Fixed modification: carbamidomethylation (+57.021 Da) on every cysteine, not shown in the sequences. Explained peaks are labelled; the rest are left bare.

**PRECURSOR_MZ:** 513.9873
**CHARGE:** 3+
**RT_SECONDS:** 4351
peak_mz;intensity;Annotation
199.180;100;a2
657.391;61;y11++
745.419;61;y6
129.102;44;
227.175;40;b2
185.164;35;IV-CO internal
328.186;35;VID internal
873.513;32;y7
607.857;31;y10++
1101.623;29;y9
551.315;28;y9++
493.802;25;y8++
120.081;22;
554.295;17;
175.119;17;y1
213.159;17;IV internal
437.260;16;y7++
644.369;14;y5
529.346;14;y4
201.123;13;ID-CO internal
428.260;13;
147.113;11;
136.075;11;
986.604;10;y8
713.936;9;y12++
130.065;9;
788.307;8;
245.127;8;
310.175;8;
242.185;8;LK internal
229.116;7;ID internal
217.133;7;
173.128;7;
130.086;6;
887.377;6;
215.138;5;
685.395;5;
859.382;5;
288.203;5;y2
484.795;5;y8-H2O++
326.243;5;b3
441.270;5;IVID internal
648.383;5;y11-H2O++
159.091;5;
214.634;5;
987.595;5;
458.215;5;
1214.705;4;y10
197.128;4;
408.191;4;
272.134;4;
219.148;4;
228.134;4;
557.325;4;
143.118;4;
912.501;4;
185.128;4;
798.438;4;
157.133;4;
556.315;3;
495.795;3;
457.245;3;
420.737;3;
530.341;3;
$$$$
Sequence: LIVIDLKTDQIIR
Match confidence: 99%
Molecular formula: C70H126N18O20
Theoretical neutral mass: 1538.9396 Da
Backbone bonds with an ion: 11 of 12
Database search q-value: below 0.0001
Residues whose order the peaks leave open: Q10-I11

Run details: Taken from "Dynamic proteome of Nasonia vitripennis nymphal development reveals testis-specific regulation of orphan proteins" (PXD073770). The sample is from Nasonia vitripennis. The proteins were cleaved with trypsin. Measured on Q Exactive HF.